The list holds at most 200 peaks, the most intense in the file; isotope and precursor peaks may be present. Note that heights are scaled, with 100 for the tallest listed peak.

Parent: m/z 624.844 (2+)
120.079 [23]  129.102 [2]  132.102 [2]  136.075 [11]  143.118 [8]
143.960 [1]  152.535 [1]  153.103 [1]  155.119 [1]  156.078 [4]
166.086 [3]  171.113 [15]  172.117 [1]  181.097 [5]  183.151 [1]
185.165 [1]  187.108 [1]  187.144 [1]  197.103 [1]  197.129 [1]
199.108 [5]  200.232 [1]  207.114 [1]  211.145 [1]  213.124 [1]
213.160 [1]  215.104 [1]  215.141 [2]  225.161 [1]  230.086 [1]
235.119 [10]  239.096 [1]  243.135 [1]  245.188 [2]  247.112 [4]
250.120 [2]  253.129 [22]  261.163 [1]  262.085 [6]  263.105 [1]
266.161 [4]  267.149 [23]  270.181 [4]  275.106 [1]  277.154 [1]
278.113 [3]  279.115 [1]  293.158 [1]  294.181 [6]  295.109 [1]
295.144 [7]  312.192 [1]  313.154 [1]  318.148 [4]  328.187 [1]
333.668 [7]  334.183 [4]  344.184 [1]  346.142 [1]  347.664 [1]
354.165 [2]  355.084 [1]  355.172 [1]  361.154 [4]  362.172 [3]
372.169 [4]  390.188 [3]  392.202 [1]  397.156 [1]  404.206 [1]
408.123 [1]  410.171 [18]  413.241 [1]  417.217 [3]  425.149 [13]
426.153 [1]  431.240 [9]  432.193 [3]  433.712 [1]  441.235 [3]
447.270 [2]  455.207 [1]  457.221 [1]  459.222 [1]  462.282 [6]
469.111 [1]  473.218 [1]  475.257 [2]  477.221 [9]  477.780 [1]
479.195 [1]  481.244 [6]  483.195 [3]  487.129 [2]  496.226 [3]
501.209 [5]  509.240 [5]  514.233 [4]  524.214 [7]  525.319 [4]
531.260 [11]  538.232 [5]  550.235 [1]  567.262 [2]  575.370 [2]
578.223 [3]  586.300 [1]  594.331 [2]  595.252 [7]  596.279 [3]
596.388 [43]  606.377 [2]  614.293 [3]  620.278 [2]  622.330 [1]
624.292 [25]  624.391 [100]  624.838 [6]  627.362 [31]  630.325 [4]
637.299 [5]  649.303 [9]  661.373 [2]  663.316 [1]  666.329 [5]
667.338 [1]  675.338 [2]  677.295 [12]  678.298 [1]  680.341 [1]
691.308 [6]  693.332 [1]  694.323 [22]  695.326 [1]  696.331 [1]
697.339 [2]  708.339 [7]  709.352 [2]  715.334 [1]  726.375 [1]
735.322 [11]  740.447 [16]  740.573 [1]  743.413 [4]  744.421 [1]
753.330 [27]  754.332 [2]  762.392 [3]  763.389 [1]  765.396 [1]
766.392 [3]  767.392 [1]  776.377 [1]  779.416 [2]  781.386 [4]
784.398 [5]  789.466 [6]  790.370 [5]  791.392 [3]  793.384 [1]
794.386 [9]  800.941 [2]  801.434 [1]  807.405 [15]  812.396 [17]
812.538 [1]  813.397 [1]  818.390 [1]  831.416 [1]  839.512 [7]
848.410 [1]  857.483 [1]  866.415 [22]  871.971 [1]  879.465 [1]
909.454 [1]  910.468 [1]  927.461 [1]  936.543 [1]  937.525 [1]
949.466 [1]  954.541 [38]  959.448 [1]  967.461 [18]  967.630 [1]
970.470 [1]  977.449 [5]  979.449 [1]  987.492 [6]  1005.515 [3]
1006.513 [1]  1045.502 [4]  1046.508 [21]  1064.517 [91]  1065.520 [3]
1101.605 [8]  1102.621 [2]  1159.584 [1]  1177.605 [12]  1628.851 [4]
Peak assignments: 166.086 is y(1) | 294.181 is y(2) | 431.240 is y(3) | 627.362 is y(5) | 740.447 is y(6) | 839.512 is y(7) | 954.541 is y(8) | 1101.605 is y(9) | 295.144 is b(2) | 410.171 is b(3) | 509.240 is b(4) | 277.154 is y(2)-NH3 | 267.149 is a(2) | 481.244 is a(4) | 624.838 is precursor^2 | 328.187 is internal DVL | 362.172 is internal FDV | 447.270 is internal LPVH | 462.282 is internal PVHK | 475.257 is internal FDVL | 120.079 is immonium F
Shortlist:
1) FFDVLPVHKF: high
Mods: none | Formula: C64H89N13O13 | Explained intensity: 20% | Cleavages seen: 8 of 9 | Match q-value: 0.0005 | Species: Homo sapiens | Residues whose order the peaks leave open: P6-V7

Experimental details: Organism(s): Homo sapiens. The sample: strain: C1R.B*07:02; material: B-lymphoblastoid cells; genotype: transfected with HLA-B*07:02; treatment: uninfected; extract: HLA class I peptides immunopurified with W6/32 antibody; fraction: pool 3. Protease treatment was omitted before the peptides were measured. Recorded on Q Exactive.